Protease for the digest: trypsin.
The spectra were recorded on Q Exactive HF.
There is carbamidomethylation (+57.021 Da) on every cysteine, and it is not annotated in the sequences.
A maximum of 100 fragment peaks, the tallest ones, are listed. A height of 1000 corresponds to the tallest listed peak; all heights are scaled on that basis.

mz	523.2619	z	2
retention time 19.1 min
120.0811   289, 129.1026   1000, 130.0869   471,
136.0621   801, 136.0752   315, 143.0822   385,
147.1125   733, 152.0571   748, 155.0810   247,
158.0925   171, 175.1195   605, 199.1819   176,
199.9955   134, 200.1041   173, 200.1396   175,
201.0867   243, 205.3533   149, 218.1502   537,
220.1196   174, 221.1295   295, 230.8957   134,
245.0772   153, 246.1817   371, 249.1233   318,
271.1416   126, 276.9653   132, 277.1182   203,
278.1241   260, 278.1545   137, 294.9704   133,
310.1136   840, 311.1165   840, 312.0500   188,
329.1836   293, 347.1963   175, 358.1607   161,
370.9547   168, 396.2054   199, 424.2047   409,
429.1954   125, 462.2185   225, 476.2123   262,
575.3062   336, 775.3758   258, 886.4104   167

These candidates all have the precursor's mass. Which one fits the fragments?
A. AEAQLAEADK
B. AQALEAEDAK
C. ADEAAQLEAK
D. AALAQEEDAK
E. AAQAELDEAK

AAQAELDEAK, choice E.

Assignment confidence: 99%
Peak annotations: 129.10 (y1-18) | 130.09 (y1-17) | 143.08 (b2) | 147.11 (y1) | 200.14 (y2-18) | 218.15 (y2) | 271.14 (b3) | 329.18 (y3-18) | 347.20 (y3) | 358.16 (internal ELD) | 462.22 (y4) | 575.31 (y5) | 775.38 (y7) | 886.41 (y8-17)